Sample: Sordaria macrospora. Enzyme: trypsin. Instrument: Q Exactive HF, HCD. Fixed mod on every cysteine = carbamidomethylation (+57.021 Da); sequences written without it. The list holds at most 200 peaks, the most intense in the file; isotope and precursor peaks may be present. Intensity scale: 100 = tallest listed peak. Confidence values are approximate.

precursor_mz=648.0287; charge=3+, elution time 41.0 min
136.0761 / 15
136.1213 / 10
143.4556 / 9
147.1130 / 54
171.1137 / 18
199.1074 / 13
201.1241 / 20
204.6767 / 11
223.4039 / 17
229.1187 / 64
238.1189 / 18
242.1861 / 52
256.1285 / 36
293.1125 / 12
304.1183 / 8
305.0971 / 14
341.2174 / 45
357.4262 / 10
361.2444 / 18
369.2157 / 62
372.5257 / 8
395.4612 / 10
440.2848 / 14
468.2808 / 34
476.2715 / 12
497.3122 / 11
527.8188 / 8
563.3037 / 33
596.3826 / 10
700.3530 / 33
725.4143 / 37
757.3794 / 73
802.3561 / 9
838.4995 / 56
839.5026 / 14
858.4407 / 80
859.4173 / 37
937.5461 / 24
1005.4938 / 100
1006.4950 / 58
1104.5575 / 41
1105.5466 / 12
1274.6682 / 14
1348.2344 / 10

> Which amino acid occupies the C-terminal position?
Lysine (K).

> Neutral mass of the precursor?
The expression (m/z − 1.00728) × 3 evaluates to 1941.064 Da.

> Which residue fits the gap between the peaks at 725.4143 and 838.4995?
The gap is 113.0852, which matches leucine or isoleucine (L/I), residue mass 113.0841.

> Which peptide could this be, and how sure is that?
- LDLKPTGLVFTGHSDTLK: very high

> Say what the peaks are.
147.1130 y1, 171.1137 internal-GL, 199.1074 internal-PT, 201.1241 a2, 229.1187 b2, 238.1189 internal-PTG-H2O, 242.1861 y2-H2O, 256.1285 internal-PTG, 361.2444 y3, 440.2848 internal-LKPT, 468.2808 internal-PTGLV, 476.2715 y4, 563.3037 y5, 700.3530 y6, 725.4143 b7, 757.3794 y7, 838.4995 b8, 839.5026 b8+i, 858.4407 y8, 1005.4938 y9, 1006.4950 y9+i, 1104.5575 y10, 1274.6682 y12